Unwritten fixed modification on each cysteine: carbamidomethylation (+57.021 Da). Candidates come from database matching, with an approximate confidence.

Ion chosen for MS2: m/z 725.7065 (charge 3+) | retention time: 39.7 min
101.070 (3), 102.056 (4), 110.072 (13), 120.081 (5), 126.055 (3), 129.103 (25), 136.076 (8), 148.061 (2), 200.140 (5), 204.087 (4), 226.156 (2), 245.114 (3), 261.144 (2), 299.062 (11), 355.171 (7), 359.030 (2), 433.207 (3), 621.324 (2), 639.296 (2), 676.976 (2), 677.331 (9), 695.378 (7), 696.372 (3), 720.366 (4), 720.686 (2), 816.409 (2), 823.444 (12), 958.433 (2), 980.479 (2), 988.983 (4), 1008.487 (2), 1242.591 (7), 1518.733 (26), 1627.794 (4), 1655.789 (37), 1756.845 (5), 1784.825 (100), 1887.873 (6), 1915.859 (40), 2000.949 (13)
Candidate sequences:
- AKNFGPKGFGYGQGAGALVHAQ | 0.60
Neutral mass: 2174.098 Da
Annotation:
immonium Q	101.070
immonium H	110.072
immonium F	120.081
immonium Y	136.076
b2	200.140
y3	355.171
y6-NH3	621.324
y7	695.378
y9	823.444

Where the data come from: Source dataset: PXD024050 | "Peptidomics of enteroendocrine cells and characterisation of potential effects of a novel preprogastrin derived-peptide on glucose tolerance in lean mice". The sample derives from Mus musculus. There was no protease digestion in this experiment. MS/MS acquired on Q Exactive.